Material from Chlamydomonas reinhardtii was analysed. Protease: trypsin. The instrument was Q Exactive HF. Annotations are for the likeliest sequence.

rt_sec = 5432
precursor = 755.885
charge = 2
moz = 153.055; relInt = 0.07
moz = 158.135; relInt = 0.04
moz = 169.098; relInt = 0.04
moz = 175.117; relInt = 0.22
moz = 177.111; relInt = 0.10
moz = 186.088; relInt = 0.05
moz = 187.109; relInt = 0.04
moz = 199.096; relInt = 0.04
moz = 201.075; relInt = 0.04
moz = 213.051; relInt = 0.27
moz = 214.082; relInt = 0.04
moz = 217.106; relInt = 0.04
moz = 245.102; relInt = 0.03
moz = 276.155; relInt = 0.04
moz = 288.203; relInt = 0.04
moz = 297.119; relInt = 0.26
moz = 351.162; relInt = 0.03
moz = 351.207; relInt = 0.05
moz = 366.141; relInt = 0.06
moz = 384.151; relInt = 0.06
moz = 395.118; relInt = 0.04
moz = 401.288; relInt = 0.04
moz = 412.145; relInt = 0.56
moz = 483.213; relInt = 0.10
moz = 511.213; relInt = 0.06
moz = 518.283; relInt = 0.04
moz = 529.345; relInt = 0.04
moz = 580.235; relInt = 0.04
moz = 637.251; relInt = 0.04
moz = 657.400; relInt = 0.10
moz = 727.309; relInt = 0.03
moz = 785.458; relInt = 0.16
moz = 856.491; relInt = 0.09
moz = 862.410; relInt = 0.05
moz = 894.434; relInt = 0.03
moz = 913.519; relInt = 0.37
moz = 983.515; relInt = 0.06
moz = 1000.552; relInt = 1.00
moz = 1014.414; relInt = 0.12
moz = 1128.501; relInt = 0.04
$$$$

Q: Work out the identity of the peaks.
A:
y1 175.117
y2 288.203
y3 401.288
y4 529.345
y5 657.400
y6 785.458
y7 856.491
y8 913.519
y9 1000.552
b3 297.119
b4 412.145
b5 511.213
y9-NH3 983.515
b4-NH3 395.118
b6-H2O 580.235
b7-H2O 637.251
a4 384.151
internal-VS-H2O 169.098
internal-GQ 186.088
internal-VS 187.109

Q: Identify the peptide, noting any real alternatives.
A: {"(-17.03)-QGQDVSGAQQQLLR": 0.99}

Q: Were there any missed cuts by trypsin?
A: The peptide contains none.

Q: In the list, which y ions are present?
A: y1, y2, y3, y4, y5, y6, y7, y8 and y9.